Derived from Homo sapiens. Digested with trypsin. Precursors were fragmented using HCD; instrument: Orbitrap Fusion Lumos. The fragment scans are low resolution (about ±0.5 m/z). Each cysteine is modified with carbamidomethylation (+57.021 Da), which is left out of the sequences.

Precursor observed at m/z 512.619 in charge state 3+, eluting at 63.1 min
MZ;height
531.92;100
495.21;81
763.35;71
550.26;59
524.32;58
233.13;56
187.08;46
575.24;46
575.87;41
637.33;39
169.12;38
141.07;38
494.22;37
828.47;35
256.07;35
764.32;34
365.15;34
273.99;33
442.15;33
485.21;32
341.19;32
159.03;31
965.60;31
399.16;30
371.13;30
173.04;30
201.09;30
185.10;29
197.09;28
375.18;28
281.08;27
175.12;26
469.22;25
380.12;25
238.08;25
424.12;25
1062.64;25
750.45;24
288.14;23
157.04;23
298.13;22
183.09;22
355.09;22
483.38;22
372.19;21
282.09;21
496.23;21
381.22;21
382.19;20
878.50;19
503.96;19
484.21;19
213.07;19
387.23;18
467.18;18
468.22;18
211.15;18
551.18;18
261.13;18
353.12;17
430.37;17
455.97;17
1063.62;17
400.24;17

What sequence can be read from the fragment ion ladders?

Precursor: m/z 512.619; charge: 3+; neutral mass: 1534.835 Da.

y fragments, read from the C-terminus, starting with one water and one proton (19.018):
y1 175.12: +156.10 = R
y2 288.14: +113.02 = L/I
y3 387.23: +99.09 = V
y4 524.32: +137.09 = H
y5 637.33: +113.01 = L/I
y6 750.45: +113.12 = L/I
y7 878.50: +128.05 = K/Q
y8 965.60: +87.10 = S
y9 1062.64: +97.04 = P
From the end of the y ladder to the whole peptide (MH+): 473.20 = an unread stretch

b series | from N-terminus | start H+ (1.007):
b? 187.08: +186.07 = maybe W, or A + D, or E + G, or S + V; order not shown
b? 273.99: +86.91 = S

b 273.99 plus y 1062.64 differs from the neutral mass plus two protons by 200.22 = maybe A + E, or L/I + S, or T + V; order not shown

That gives [186.07]S[200.22]PS(K/Q)LLHVLR; these steps do not settle the rest. Read L as L or I.

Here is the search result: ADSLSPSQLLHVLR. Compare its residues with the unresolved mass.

186.07 = AD (calculated 186.064)
200.22 = LS (calculated 200.116)
Whole peptide: calculated 1534.847 Da, measured 1534.835.

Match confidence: 90%
Interpreted peaks:
159.03  a2
175.12  y1
187.08  b2
256.07  b3-H2O
273.99  b3
288.14  y2
355.09  y9^3
387.23  y3
483.38  y8^2
524.32  y4
531.92  y9^2
575.24  y10^2 or b11^2
637.33  y5
750.45  y6
878.50  y7
965.60  y8
1062.64  y9
1063.62  y9+i